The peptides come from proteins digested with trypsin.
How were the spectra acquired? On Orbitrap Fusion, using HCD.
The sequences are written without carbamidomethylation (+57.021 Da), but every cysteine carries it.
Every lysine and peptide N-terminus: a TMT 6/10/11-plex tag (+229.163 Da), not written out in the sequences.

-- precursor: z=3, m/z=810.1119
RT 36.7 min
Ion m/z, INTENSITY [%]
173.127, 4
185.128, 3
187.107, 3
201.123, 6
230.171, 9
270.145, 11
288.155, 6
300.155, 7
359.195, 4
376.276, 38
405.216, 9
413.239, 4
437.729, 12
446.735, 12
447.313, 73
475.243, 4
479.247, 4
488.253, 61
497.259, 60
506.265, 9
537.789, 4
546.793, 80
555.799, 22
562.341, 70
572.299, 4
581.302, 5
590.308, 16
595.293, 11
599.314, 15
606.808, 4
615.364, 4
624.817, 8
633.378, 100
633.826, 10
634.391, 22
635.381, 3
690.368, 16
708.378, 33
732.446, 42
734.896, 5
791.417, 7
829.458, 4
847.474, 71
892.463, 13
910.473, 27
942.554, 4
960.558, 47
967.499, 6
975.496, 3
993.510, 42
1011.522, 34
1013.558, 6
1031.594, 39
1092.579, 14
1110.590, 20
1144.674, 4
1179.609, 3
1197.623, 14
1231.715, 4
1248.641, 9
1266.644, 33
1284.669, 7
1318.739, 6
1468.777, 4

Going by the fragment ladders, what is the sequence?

The precursor at m/z 810.1119 with charge 3+ has a neutral mass of 2427.314 Da.

y series (read from the C-terminus; start 19.018, water plus a proton):
y1 376.276: +357.258 = K(+229.16)
y2 447.313: +71.037 = A
y3 562.341: +115.028 = D
y4 633.378: +71.037 = A
y5 732.446: +99.068 = V
y6 847.474: +115.028 = D
y7 960.558: +113.084 = L/I
y8 1031.594: +71.036 = A
y9 1144.674: +113.080 = L/I
y10 1231.715: +87.041 = S
y11 1318.739: +87.024 = S
Last y -> MH+ (whole peptide): 1109.58 = a gap, left open

b-ion ladder, read starting at the N-terminus, from a single proton (1.007):
b 595.293: +594.286 = a gap, left open
b 708.378: +113.085 = L/I
b 910.473: +202.095 = a mass that would fit A + M, or T + T
b 1011.522: +101.049 = T
b 1110.590: +99.068 = V
b 1197.623: +87.033 = S
b 1468.777: +271.154 = a gap, left open

Sequence with mass gaps: [594.286]L[202.095]TVSSLALDVADAK. Leu and Ile weigh the same, so both are written L.

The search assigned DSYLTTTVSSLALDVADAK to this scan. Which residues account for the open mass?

594.286 = (+229.16)-DSY (calculated 594.285)
202.095 = TT (calculated 202.095)
Its calculated mass is 2427.315 Da, and the precursor gives 2427.314.

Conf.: near certain
Fragment assignments: 376.276 y1 | 447.313 y2 | 562.341 y3 | 633.378 y4 | 732.446 y5 | 847.474 y6 | 960.558 y7 | 1031.594 y8 | 1144.674 y9 | 1231.715 y10 | 1318.739 y11 | 595.293 b3 | 708.378 b4 | 910.473 b6 | 1011.522 b7 | 1110.590 b8 | 1197.623 b9 | 1468.777 b12 | 615.364 y4-H2O | 829.458 y6-H2O | 942.554 y7-H2O | 690.368 b4-H2O | 791.417 b5-H2O | 892.463 b6-H2O | 993.510 b7-H2O | 1092.579 b8-H2O | 1179.609 b9-H2O | 1266.644 b10-H2O | 173.127 internal TV-CO | 185.128 internal LA | 187.107 internal VS | 201.123 internal TV | 270.145 internal TVS-H2O | 288.155 internal TVS | 300.155 internal ALD | 359.195 internal SSLA | 413.239 internal LALD | 230.171 tag ion